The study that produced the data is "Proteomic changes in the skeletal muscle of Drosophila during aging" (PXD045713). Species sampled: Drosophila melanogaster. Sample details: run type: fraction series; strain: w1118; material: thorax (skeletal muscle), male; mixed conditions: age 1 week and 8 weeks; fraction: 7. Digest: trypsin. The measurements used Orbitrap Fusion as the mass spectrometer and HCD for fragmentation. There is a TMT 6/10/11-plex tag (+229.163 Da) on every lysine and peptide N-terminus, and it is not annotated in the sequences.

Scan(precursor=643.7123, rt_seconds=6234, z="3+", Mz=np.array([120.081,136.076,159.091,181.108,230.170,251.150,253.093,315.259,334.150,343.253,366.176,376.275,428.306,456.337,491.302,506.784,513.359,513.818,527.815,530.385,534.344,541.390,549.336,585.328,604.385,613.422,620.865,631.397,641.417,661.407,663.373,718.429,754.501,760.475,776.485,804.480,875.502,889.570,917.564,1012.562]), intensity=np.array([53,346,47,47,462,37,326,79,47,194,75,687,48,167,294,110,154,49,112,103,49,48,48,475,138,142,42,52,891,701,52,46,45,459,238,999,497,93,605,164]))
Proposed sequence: LIGQYLHDVGLDK [0.99]
Chemical formula: C83[13C]8H147N19[15N]2O24; Monoisotopic mass: 1928.1137 Da; Mass error: +0.7 ppm; Backbone bonds with an ion: 12 of 12; Protein match: WD repeat-containing protein 26 homolog (CG7611, Q7K0L4); Observed mass: 1928.115 Da
Ions assigned: [(804.480, "b5"), (641.417, "b4"), (661.407, "y4"), (376.275, "y1"), (917.564, "b6"), (875.502, "y6"), (585.328, "b8^2"), (230.170, "cleaved tag"), (760.475, "y5"), (136.076, "Imm-Y"), (253.093, "int. HD"), (491.302, "y2"), (776.485, "a5"), (343.253, "b1"), (456.337, "b2"), (1012.562, "y7"), (513.359, "b3"), (613.422, "a4"), (604.385, "y3"), (527.815, "b7^2"), (506.784, "y7^2"), (889.570, "a6"), (315.259, "a1"), (366.176, "int. LHD"), (663.373, "b10^2"), (251.150, "int. LH")]